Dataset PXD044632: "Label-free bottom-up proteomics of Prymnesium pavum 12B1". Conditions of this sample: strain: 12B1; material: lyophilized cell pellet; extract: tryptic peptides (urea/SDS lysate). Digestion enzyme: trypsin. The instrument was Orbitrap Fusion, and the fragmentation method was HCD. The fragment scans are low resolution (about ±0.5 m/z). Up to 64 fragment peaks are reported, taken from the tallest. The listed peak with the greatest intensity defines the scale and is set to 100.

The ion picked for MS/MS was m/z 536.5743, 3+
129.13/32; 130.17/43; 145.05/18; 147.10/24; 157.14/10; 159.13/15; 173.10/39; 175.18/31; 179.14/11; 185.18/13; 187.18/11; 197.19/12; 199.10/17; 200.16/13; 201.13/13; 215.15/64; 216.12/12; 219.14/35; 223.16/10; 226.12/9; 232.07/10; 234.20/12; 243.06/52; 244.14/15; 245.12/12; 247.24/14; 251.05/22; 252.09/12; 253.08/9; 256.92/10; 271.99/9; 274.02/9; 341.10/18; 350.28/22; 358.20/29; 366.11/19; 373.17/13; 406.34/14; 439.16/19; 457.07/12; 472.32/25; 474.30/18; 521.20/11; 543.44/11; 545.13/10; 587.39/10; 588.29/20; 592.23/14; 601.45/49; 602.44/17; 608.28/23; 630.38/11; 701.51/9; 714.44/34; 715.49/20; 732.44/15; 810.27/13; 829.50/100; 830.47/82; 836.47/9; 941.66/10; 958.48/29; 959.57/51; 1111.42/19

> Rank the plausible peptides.
FVLHDWSDSDC(+57.02)VK
Confidence: firm

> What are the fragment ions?
m/z 129.13: y1-18
m/z 147.10: y1
m/z 159.13: Imm-W
m/z 219.14: a2
m/z 247.24: b2
m/z 406.34: y3
m/z 521.20: y4
m/z 601.45: b10^2+
m/z 608.28: y5
m/z 810.27: y7
m/z 1111.42: y9

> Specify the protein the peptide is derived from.
O-methyltransferase C-terminal domain-containing protein (AB1Y20_009594, A0AB34K5E3), residues 307 to 319.

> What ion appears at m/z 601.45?
The peak at m/z 601.45 comes from b10^2+, that is, the first 10 residues (FVLHDWSDSD), charge 2+.